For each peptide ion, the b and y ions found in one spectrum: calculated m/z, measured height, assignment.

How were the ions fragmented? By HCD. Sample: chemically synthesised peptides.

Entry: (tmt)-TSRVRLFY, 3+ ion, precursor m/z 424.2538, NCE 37
182.08; I=999 (y1)
287.68; I=629 (b3++)
329.15; I=185 (y2)
331.22; I=370 (b1)
337.21; I=148 (b4++)
415.26; I=222 (b5++)
418.25; I=407 (b2)
470.77; I=148 (y7++)
471.81; I=111 (b6++)
545.34; I=111 (b7++)
598.33; I=185 (y4)
673.42; I=333 (b4)
697.40; I=518 (y5)

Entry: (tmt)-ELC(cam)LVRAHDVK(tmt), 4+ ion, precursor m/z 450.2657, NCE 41
359.21; I=649 (b1)
364.22; I=40 (y4++)
376.28; I=999 (y1)
399.74; I=20 (y5++)
403.56; I=10 (b8+++)
441.91; I=20 (b9+++)
472.30; I=440 (b2)
475.34; I=390 (y2)
477.79; I=40 (y6++)
500.79; I=609 (b6++)
527.32; I=110 (y7++)
536.31; I=140 (b7++)
583.86; I=90 (y8++)
590.37; I=190 (y3)
604.84; I=110 (b8++)
632.33; I=290 (b3)
662.36; I=170 (b9++)
663.88; I=50 (y9++)
720.42; I=20 (y10++)
727.43; I=40 (y4)
745.41; I=140 (b4)
798.47; I=30 (y5)
844.48; I=90 (b5)

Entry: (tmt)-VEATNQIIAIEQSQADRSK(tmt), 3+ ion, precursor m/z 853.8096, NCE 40
310.21; I=340 (y3++)
329.24; I=370 (b1)
367.72; I=10 (y4++)
376.28; I=190 (y1)
403.24; I=20 (y5++)
458.28; I=549 (b2)
463.31; I=200 (y2)
467.27; I=20 (y6++)
510.79; I=40 (y7++)
529.32; I=430 (b3)
574.81; I=140 (y8++)
619.41; I=350 (y3)
630.37; I=370 (b4)
639.34; I=60 (y9++)
695.88; I=70 (y10++)
731.40; I=100 (y11++)
734.44; I=40 (y4)
744.41; I=410 (b5)
787.94; I=110 (y12++)
805.47; I=70 (y5)
872.47; I=999 (b6)
908.51; I=30 (y14++)
933.53; I=60 (y6)
965.53; I=30 (y15++)
985.55; I=430 (b7)
1016.06; I=30 (y16++)
1020.56; I=160 (y7)
1049.06; I=10 (b17++)
1051.57; I=40 (y17++)
1092.58; I=20 (b18++)
1098.64; I=170 (b8)
1116.10; I=40 (y18++)
1148.62; I=170 (y8)
1169.67; I=140 (b9)
1277.66; I=290 (y9)
1282.76; I=30 (b10)
1390.75; I=170 (y10)
1411.80; I=20 (b11)
1461.79; I=330 (y11)
1539.86; I=10 (b12)
1574.87; I=220 (y12)
1687.95; I=60 (y13)
1816.01; I=20 (y14)
1930.06; I=10 (y15)

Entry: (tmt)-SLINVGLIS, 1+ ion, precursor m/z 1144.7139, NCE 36
317.20; I=380 (b1)
430.29; I=679 (b2)
543.37; I=519 (b3)
657.41; I=999 (b4)
756.48; I=270 (b5)
813.50; I=549 (b6)
926.59; I=200 (b7)
1039.67; I=40 (b8)

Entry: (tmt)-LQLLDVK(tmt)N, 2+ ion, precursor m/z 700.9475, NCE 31
343.25; I=963 (b1)
471.31; I=626 (b2)
490.32; I=289 (y2)
584.40; I=470 (b3)
589.39; I=999 (y3)
634.92; I=879 (b7++)
697.48; I=349 (b4)
704.41; I=385 (y4)
812.51; I=975 (b5)
817.50; I=313 (y5)
911.58; I=180 (b6)
930.58; I=217 (y6)
1058.64; I=265 (y7)

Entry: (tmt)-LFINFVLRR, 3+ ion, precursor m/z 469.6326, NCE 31
175.12; I=799 (y1)
222.66; I=60 (y3++)
272.19; I=40 (y4++)
331.22; I=70 (y2)
343.25; I=260 (b1)
345.72; I=100 (y5++)
402.75; I=80 (y6++)
444.30; I=260 (y3)
459.29; I=90 (y7++)
490.32; I=999 (b2)
532.82; I=190 (y8++)
543.37; I=180 (y4)
603.41; I=490 (b3)
616.89; I=420 (b8++)
690.44; I=120 (y5)
717.45; I=709 (b4)
804.48; I=50 (y6)
864.52; I=300 (b5)
963.59; I=90 (b6)
1076.67; I=50 (b7)

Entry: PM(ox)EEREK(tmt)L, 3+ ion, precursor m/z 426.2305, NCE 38
132.10; I=49 (y1)
245.10; I=97 (b2)
387.76; I=268 (y4++)
452.28; I=853 (y5++)
489.36; I=244 (y2)
516.80; I=999 (y6++)
573.29; I=24 (b7++)
590.32; I=317 (y7++)
618.40; I=195 (y3)

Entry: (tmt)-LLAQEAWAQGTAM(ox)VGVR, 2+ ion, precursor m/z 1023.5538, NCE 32
175.12; I=300 (y1)
274.19; I=30 (y2)
331.21; I=160 (y3)
343.25; I=999 (b1)
430.28; I=120 (y4)
456.34; I=779 (b2)
527.38; I=539 (b3)
648.35; I=10 (y6)
655.43; I=400 (b4)
749.40; I=10 (y7)
784.48; I=589 (b5)
806.42; I=40 (y8)
855.51; I=689 (b6)
934.48; I=50 (y9)
1005.51; I=110 (y10)
1041.59; I=350 (b7)
1112.63; I=300 (b8)
1191.59; I=80 (y11)
1240.69; I=150 (b9)
1262.63; I=80 (y12)
1297.71; I=50 (b10)
1391.67; I=70 (y13)
1398.76; I=60 (b11)
1469.80; I=50 (b12)
1519.73; I=50 (y14)
1590.77; I=50 (y15)
1703.85; I=40 (y16)
1871.99; I=30 (b16)

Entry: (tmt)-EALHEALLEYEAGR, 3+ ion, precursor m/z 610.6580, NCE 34
175.12; I=30 (y1)
232.14; I=10 (y2)
303.18; I=90 (y3)
340.70; I=450 (b4++)
359.21; I=10 (b1)
405.22; I=779 (b5++)
430.25; I=90 (b2)
432.22; I=60 (y4)
440.74; I=999 (b6++)
497.28; I=220 (b7++)
543.33; I=370 (b3)
553.82; I=30 (b8++)
595.28; I=170 (y5)
618.35; I=40 (b9++)
680.39; I=50 (b4)
724.33; I=210 (y6)
809.44; I=20 (b5)
837.41; I=220 (y7)
880.47; I=20 (b6)
950.49; I=100 (y8)
1021.53; I=100 (y9)
1150.57; I=50 (y10)

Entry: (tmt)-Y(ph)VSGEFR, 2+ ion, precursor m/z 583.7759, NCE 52
175.12; I=999 (y1)
322.19; I=729 (y2)
451.23; I=30 (y3)
473.20; I=779 (b1)
508.25; I=60 (y4)
572.27; I=150 (b2)
595.28; I=60 (y5)
659.30; I=110 (b3)
694.35; I=30 (y6)
716.32; I=90 (b4)
845.36; I=20 (b5)

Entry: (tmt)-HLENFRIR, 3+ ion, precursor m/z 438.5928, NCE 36
175.12; I=490 (y1)
184.12; I=200 (b1++)
222.66; I=20 (y3++)
240.66; I=50 (b2++)
288.20; I=180 (y2)
296.19; I=60 (y4++)
305.18; I=140 (b3++)
353.21; I=270 (y5++)
362.20; I=110 (b4++)
367.23; I=999 (b1)
417.73; I=40 (y6++)
444.30; I=20 (y3)
474.27; I=170 (y7++)
480.31; I=240 (b2)
513.79; I=190 (b6++)
591.37; I=30 (y4)
609.36; I=170 (b3)
705.42; I=70 (y5)
723.40; I=90 (b4)
834.46; I=80 (y6)
870.47; I=40 (b5)
947.54; I=130 (y7)

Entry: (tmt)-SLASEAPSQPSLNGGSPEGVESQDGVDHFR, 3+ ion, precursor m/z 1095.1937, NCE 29
175.12; I=83 (y1)
317.20; I=21 (b1)
322.19; I=62 (y2)
430.29; I=62 (b2)
459.25; I=354 (y3)
501.32; I=104 (b3)
574.27; I=104 (y4)
588.36; I=83 (b4)
673.31; I=42 (y12++)
717.40; I=416 (b5)
730.36; I=375 (y6)
786.36; I=229 (y14++)
788.44; I=999 (b6)
829.87; I=42 (y15++)
845.39; I=125 (y7)
885.49; I=42 (b7)
886.90; I=42 (y17++)
943.92; I=21 (y18++)
972.52; I=166 (b8)
1060.48; I=187 (y9)
1092.50; I=146 (y21++)
1100.58; I=624 (b9)
1189.52; I=187 (y10)
1284.66; I=83 (b11)
1288.59; I=42 (y11)
1345.61; I=187 (y12)
1397.75; I=42 (b12)
1474.66; I=42 (y13)
1511.79; I=42 (b13)
1571.71; I=312 (y14)
1658.74; I=21 (y15)
1712.87; I=42 (b16)
1715.76; I=42 (y16)
1772.78; I=83 (y17)
1886.83; I=62 (y18)

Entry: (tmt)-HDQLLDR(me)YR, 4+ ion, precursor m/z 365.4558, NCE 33
175.12; I=200 (y1)
184.12; I=679 (b1++)
241.63; I=210 (b2++)
246.14; I=30 (y5+++)
254.65; I=609 (y3++)
305.66; I=200 (b3++)
312.17; I=300 (y4++)
338.18; I=150 (y2)
362.20; I=20 (b4++)
367.23; I=589 (b1)
368.71; I=999 (y5++)
425.25; I=639 (y6++)
482.26; I=370 (b2)
489.28; I=180 (y7++)
546.79; I=150 (y8++)
610.31; I=80 (b3)
723.40; I=20 (b4)